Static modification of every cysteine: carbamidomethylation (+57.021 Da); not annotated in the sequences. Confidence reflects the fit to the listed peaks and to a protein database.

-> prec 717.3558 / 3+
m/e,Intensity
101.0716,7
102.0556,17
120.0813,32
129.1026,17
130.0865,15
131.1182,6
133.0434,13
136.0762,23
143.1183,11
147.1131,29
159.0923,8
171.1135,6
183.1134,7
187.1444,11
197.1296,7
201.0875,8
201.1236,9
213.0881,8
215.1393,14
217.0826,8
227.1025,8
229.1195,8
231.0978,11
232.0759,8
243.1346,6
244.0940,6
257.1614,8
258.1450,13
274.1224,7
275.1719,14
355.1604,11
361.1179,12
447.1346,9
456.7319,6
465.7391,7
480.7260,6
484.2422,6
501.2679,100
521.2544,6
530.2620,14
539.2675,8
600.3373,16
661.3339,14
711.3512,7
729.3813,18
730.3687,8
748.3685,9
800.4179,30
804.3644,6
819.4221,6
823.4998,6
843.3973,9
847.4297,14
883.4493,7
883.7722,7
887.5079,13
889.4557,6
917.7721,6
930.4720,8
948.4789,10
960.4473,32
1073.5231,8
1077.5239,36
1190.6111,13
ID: EIRFN(+0.98)SVTELCAEVPEQK
Match confidence: almost certain
Chemical formula: C92H148N24O33S
Calculated monoisotopic mass: 2149.0361 Da
Mass error: +4.4 ppm
Intensity explained: 79%
Observed mass: 2149.046 Da
Order taken from the database: E1-I2, R3-N5, P15-E16
Peak labels: {"101.0716": "immonium Q", "102.0556": "a1", "120.0813": "immonium F", "129.1026": "y1-H2O", "130.0865": "y1-NH3", "133.0434": "immonium C(cam)", "147.1131": "y1", "183.1134": "internal VT-H2O", "197.1296": "internal VP", "201.0875": "internal AE", "201.1236": "internal VT", "213.0881": "internal TE-H2O", "215.1393": "a2", "227.1025": "internal PE", "229.1195": "internal EV", "231.0978": "internal TE", "232.0759": "internal CA", "243.1346": "b2", "257.1614": "y2-H2O", "258.1450": "y2-NH3", "274.1224": "internal LC", "275.1719": "y2", "355.1604": "internal PEQ", "361.1179": "internal CAE", "465.7391": "b8-H2O^2", "480.7260": "y8^2", "484.2422": "y4-NH3", "501.2679": "y4", "530.2620": "b9-H2O^2", "539.2675": "b9^2", "600.3373": "y5", "661.3339": "b5", "711.3512": "b12^2", "729.3813": "y6", "748.3685": "b6", "800.4179": "y7", "847.4297": "b7", "930.4720": "b8-H2O", "948.4789": "b8", "960.4473": "y8", "1073.5231": "y9", "1077.5239": "b9", "1190.6111": "b10"}

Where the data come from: Source species: Homo sapiens. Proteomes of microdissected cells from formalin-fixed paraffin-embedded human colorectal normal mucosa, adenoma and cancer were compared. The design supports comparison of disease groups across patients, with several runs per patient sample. Digestion of the proteins employed trypsin. Peptides were fragmented with HCD.